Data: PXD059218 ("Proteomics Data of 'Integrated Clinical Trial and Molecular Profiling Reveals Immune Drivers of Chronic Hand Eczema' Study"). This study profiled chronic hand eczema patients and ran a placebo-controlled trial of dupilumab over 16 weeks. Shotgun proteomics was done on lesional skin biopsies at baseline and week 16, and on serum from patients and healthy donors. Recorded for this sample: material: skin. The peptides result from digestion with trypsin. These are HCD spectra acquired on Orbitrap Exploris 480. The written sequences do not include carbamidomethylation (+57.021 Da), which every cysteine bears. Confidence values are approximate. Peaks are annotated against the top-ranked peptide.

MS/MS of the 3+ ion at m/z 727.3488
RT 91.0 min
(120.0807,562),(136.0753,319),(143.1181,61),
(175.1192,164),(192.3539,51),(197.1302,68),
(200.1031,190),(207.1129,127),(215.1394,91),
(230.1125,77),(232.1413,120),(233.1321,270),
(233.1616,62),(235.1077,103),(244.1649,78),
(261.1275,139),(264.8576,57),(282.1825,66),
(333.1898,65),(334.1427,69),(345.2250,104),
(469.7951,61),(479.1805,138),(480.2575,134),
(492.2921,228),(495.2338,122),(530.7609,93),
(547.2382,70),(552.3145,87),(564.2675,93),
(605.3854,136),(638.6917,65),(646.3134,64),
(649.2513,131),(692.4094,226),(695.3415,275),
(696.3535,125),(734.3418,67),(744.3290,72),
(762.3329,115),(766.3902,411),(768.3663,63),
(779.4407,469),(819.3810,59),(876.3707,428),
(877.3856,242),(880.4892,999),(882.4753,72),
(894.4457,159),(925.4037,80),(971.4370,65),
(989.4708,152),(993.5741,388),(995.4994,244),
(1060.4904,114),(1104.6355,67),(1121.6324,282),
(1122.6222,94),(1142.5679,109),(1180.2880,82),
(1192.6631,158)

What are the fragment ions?
120.0807 imm F, 766.3902 y7, 136.0753 imm Y, 695.3415 y6, 995.4994 y9, 175.1192 y1, 894.4457 y8, 479.1805 b4, 480.2575 y4, 207.1129 a2, 1142.5679 y10, 235.1077 b2, 925.4037 b8, 334.1427 int(FGE), 333.1898 y3

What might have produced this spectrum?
{"YAEDIFGELFTQANTFASR": "99%"}
Probable second peptide in the scan: M[Oxidation]ISEGDIGGIAQITSSLFLGR [z=3] - 232.1413 y2, 261.1275 b2, 345.2250 y3, 492.2921 y4, 649.2513 b6, 692.4094 y6, 762.3329 b7, 779.4407 y7, 880.4892 y8, 989.4708 b10, 993.5741 y9, 1121.6324 y10